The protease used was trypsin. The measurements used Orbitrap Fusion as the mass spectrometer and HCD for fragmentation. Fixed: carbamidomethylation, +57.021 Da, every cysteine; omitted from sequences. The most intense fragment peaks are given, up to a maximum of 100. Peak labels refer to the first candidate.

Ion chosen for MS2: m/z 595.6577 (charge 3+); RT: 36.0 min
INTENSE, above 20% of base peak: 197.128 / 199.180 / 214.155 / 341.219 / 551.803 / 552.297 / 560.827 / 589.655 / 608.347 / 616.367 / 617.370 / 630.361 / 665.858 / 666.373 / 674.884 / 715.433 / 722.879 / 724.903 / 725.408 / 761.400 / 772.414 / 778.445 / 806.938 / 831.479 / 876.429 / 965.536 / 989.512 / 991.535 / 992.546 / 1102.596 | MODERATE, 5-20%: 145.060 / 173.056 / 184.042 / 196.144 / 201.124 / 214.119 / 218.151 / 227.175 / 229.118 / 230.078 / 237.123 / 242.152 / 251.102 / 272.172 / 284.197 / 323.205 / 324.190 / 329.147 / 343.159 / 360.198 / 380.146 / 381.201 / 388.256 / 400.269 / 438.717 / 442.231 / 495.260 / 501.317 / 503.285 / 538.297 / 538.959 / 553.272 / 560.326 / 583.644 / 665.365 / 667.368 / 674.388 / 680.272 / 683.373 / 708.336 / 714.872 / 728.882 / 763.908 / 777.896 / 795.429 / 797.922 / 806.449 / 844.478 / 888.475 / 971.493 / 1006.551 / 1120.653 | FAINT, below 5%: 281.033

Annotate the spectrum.
y2 +PR: 272.172
y3 +K: 400.269
y4 +T: 501.317
y5 +E: 630.361
y6 +M: 761.400
y6 2+: 381.201
y7 +D: 876.429
y7 2+: 438.717
y8 +L: 989.512
y8 2+: 495.260
y9 +L: 1102.596
y9 2+: 551.803
y10 2+ +I: 608.347
y11 2+ +D: 665.858
y12 2+ +N: 722.879
y13 2+ +V: 772.414
b2 +QI: 242.152
b3 +V: 341.219
b6 +NDI: 683.373
y8-H2O: 971.493
y13-NH3 2+: 763.908
b3-H2O: 323.205
b3-NH3: 324.190
b6-H2O: 665.365
b7-H2O: 778.445
a2: 214.155
precursor-H2O 3+: 589.655
int. IL-CO: 199.180
int. DI-CO: 201.124
int. VN: 214.119
int. IL: 227.175
int. DI: 229.118
int. ND: 230.078
int. VND: 329.147
int. IVND: 442.231

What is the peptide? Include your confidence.
QIVNDILLDMETKPR
Certainty: firm
Further peaks fit a co-eluting peptide: GDYTDIKFEVLDGIAK, charge 3, m/z 595.31; its peaks: b2 173.056, y2 218.151, y4 388.256, y5 503.285, y6 616.367, y7 715.433, y8 844.478